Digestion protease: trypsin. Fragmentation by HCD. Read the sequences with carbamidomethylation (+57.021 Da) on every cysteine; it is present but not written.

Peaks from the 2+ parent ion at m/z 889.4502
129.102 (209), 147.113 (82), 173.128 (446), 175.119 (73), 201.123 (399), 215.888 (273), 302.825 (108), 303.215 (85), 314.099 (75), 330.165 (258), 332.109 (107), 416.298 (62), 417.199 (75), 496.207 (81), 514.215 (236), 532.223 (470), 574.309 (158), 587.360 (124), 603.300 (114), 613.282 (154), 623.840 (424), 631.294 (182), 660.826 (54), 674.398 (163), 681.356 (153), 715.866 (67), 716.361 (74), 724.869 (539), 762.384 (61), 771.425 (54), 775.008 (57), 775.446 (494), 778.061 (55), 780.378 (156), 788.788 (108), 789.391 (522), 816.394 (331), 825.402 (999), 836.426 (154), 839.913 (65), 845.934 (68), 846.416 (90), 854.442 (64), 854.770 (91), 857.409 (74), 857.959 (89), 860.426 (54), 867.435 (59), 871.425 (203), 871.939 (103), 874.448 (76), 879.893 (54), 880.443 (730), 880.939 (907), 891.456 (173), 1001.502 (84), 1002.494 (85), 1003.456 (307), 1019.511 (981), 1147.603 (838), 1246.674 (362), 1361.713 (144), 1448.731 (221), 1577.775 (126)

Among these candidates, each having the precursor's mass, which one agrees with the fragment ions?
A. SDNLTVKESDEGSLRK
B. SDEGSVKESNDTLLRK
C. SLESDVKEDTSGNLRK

Candidate C: SLESDVKEDTSGNLRK. Compare the matched b and y ions: 6 for A, 6 for B and 25 for C.

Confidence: confident
Marked peaks:
1019.511 y9
880.939 p-NH3^2
1147.603 y10
880.443 p-H2O^2
724.869 y13^2
789.391 y14^2
775.446 y7
532.223 b5
173.128 a2
623.840 y11^2
201.123 b2
1246.674 y11
816.394 b15^2
1003.456 b9
330.165 b3
514.215 b5-H2O
1448.731 y13
129.102 y1-H2O
631.294 b6
674.398 y6
574.309 y10^2
780.378 y14-H2O^2
613.282 b6-H2O
681.356 y12^2
1361.713 y12
1577.775 y14
587.360 y5
603.300 a6
332.109 int. ESD
1002.494 y9-NH3
303.215 y2
1001.502 y9-H2O
147.113 y1
417.199 b4
314.099 int. ESD-H2O
716.361 y13-NH3^2
845.934 y15^2
715.866 y13-H2O^2
416.298 y3